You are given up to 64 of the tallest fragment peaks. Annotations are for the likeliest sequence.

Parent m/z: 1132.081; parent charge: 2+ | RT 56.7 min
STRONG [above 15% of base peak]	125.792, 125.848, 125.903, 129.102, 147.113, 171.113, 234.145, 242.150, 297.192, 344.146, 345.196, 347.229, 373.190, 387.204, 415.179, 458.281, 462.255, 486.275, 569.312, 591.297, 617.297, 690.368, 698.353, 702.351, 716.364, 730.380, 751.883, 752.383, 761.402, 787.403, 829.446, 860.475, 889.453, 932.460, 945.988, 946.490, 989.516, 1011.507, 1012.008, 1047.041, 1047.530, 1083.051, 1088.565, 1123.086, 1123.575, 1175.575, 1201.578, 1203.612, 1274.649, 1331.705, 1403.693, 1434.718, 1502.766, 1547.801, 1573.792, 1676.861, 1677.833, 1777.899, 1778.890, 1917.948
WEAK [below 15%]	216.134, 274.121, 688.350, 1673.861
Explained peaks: {"129.102": "y1-H2O", "147.113": "y1", "171.113": "b2", "216.134": "y2-H2O", "234.145": "y2", "242.150": "b3", "274.121": "int. AAM", "344.146": "int. DVE", "345.196": "a4", "347.229": "y3", "373.190": "b4", "387.204": "int. AAML", "458.281": "a5", "462.255": "y4", "486.275": "b5", "569.312": "b6-H2O", "591.297": "y5", "690.368": "y6", "698.353": "b7-H2O", "702.351": "b13^2", "716.364": "b7", "751.883": "b14^2", "752.383": "b14^2 iso1", "761.402": "y7", "787.403": "b15^2", "829.446": "b8", "860.475": "y8", "889.453": "y16^2", "932.460": "b9", "945.988": "y17^2", "946.490": "y17^2 iso1", "989.516": "y9", "1011.507": "y18^2", "1012.008": "y18^2 iso1", "1047.041": "y19^2", "1123.086": "prec-H2O^2", "1123.575": "prec-NH3^2", "1175.575": "b11", "1203.612": "y11", "1274.649": "b12", "1331.705": "y12", "1403.693": "b13", "1434.718": "y13", "1502.766": "b14", "1547.801": "y14", "1573.792": "b15", "1676.861": "y15", "1777.899": "y16", "1778.890": "y16 iso1"}
Candidates: {"VAAMLTELCKDVEVAVEDISK": "99%"}
Theoretical neutral mass: 2262.1487 Da
Matched intensity: 85%
Bonds covered: 19 of 20
Species: Akkermansia muciniphila
Order taken from the database: V1-A2

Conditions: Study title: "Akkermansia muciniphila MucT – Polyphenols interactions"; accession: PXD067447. Sample organism: Akkermansia muciniphila ATCC BAA-835. Enzyme: trypsin. Instrument: Orbitrap Exploris 480 (fragmentation by HCD).